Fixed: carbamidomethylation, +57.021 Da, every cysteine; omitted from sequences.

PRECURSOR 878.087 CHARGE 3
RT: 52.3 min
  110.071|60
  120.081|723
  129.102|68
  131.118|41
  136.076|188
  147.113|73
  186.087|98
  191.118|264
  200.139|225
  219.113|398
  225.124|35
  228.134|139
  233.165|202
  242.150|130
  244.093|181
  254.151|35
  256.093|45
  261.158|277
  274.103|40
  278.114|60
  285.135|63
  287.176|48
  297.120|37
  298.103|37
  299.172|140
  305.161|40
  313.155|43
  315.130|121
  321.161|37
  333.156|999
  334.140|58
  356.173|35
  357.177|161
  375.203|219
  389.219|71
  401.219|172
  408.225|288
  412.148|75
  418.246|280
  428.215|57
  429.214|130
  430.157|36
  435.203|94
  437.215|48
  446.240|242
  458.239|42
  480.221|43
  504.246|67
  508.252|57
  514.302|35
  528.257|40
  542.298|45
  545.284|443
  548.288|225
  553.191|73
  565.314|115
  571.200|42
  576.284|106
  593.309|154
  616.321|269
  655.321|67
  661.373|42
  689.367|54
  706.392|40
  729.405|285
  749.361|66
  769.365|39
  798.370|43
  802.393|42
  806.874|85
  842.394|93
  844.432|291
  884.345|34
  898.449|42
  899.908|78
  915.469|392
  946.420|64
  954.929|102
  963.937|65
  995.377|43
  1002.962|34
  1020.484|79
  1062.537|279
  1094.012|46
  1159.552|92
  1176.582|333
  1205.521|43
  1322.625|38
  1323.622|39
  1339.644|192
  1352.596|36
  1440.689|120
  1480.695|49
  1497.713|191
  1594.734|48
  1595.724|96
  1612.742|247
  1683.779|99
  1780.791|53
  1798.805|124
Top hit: FANLFIQDAN(deam)GTYNFADLAHFNK
Match probability: 0.99
Modified residues: deamidation on N10; Formula: C122H170N30O36; Calculated monoisotopic mass: 2631.2394 Da; Matched intensity: 85%; Observed mass: 2631.239 Da; Residues whose order the peaks leave open: F1-A2
Ion assignments:
110.071 H immonium
120.081 F immonium
129.102 y1-H2O+
136.076 Y immonium
147.113 y1+
186.087 AN internal
191.118 a2+
200.139 NL-CO internal
219.113 b2+
228.134 NL internal
242.150 IQ internal
244.093 QD internal
256.093 N(deam)GT-H2O internal
261.158 y2+
274.103 N(deam)GT internal
278.114 YN internal
285.135 HF internal
299.172 ANL internal
305.161 a3+
315.130 QDA internal
333.156 b3+
334.140 FAD internal
356.173 AHF internal
357.177 IQD internal
375.203 NLF internal
389.219 FIQ internal
408.225 y3+
418.246 a4+
428.215 IQDA internal
429.214 b4-NH3+
430.157 QDAN(deam) internal
437.215 DLAH internal
446.240 b4+
458.239 y8++
504.246 FIQD internal
528.257 y4-NH3+
545.284 y4+
565.314 a5+
576.284 b5-NH3+
593.309 b5+
616.321 y5+
689.367 b6-NH3+
706.392 b6+
729.405 y6+
749.361 y13++
806.874 y14++
842.394 y15++
844.432 y7+
898.449 y8-NH3+
899.908 y16++
915.469 y8+
954.929 y17-H2O++
963.937 y17++
1020.484 y18++
1062.537 y9+
1094.012 y19++
1159.552 y10-NH3+
1176.582 y10+
1322.625 y11-NH3+
1323.622 y11-NH3+ isotope
1339.644 y11+
1440.689 y12+
1480.695 y13-NH3+
1497.713 y13+
1594.734 y14-H2O+
1595.724 y14-NH3+
1612.742 y14+
1683.779 y15+
1780.791 y16-H2O+
1798.805 y16+

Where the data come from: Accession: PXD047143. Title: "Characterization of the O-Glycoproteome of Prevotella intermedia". Sample origin: Prevotella intermedia ATCC 25611 = DSM 20706. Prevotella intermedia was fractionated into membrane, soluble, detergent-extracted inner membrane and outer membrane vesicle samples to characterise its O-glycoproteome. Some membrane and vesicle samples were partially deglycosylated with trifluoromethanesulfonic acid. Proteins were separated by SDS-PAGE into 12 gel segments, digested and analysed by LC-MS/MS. Experimental condition: strain: ATCC 25611. The protease used was trypsin. MS used: Orbitrap Fusion Lumos.